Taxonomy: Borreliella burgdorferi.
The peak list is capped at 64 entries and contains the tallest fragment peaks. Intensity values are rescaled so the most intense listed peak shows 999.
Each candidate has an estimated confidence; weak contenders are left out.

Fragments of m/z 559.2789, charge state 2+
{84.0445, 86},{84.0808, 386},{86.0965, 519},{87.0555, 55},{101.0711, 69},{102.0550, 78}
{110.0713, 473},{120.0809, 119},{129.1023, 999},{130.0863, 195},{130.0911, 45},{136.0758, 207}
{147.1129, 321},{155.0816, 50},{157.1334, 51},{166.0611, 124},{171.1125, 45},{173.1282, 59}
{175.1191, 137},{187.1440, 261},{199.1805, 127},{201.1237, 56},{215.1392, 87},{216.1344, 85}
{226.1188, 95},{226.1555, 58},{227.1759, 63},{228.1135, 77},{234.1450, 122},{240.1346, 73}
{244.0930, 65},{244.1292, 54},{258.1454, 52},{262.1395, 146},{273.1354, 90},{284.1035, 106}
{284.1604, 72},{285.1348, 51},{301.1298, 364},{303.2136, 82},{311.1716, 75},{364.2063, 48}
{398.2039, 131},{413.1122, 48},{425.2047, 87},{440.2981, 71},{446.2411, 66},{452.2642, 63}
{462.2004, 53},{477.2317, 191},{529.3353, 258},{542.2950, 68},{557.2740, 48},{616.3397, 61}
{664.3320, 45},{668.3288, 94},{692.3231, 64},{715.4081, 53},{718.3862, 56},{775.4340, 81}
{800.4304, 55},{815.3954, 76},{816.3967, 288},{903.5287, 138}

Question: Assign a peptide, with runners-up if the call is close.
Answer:
1. KSYISNYN(deam)K	confident

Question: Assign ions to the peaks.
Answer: y1-H2O 129.10; immonium L/I 86.10; immonium K-NH3 84.08; y1 147.11; immonium Y 136.08; y1-NH3 130.09; b8-H2O²⁺ 477.23; y2 262.14; y3 425.20; b2 216.13; immonium N 87.06; y2-H2O 244.13